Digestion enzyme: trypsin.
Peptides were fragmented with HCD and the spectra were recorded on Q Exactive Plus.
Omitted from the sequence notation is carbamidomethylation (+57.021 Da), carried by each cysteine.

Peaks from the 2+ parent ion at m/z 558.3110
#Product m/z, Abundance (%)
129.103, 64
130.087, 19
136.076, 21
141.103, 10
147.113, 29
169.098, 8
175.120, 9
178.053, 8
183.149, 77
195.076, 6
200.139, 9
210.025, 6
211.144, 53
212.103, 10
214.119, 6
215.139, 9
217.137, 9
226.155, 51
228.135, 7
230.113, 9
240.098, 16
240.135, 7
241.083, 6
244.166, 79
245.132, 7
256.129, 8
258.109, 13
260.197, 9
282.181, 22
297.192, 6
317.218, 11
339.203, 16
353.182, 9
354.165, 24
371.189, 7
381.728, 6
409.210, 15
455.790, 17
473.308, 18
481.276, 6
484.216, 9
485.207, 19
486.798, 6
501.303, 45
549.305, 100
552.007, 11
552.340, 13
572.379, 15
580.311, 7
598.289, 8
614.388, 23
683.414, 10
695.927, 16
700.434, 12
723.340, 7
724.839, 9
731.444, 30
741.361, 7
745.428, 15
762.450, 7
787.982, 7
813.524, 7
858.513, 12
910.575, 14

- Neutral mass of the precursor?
  1114.607 Da; that is (m/z − 1.00728) times 2.

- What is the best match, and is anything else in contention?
  1) QELMIGSIPK, confident

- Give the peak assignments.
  [(129.103, "y1-H2O"), (130.087, "y1-NH3"), (147.113, "y1"), (226.155, "y2-H2O"), (230.113, "a2"), (240.098, "b2-H2O"), (241.083, "b2-NH3"), (244.166, "y2"), (258.109, "b2"), (353.182, "b3-H2O"), (354.165, "b3-NH3"), (371.189, "b3"), (485.207, "b4-NH3"), (501.303, "y5"), (549.305, "precursor-H2O++"), (598.289, "b5-NH3"), (614.388, "y6"), (741.361, "b7-H2O"), (745.428, "y7"), (858.513, "y8")]

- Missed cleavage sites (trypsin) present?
  It has none.

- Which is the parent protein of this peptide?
  FNIP repeat-containing protein (DDB_G0283195, Q1ZXF9), residues 587 to 596.

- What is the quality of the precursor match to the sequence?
  By calculation the m/z is 558.3101, which means an error of +1.6 ppm.

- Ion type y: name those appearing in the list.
  y1, y2, y5, y6, y7 and y8.